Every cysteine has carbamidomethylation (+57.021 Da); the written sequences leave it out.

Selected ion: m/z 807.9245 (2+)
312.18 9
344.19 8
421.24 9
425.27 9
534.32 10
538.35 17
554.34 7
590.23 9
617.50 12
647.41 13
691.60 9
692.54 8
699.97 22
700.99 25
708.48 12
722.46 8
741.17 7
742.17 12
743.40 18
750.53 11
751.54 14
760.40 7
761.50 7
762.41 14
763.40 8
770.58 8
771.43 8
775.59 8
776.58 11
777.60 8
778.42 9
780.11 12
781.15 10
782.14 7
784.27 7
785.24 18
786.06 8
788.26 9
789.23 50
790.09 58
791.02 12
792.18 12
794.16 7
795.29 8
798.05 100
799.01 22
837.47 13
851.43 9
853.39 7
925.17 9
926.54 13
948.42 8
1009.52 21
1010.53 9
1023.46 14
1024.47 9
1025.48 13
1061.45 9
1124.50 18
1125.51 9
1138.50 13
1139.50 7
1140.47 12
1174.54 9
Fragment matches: no assignments
Proposed sequence: no confident match
Precursor neutral mass: 1613.834 Da

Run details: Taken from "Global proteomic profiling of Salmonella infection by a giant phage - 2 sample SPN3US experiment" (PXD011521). Protease used: trypsin. The experiment used LTQ Orbitrap Velos as its mass spectrometer. The fragment scans are low resolution (about ±0.5 m/z).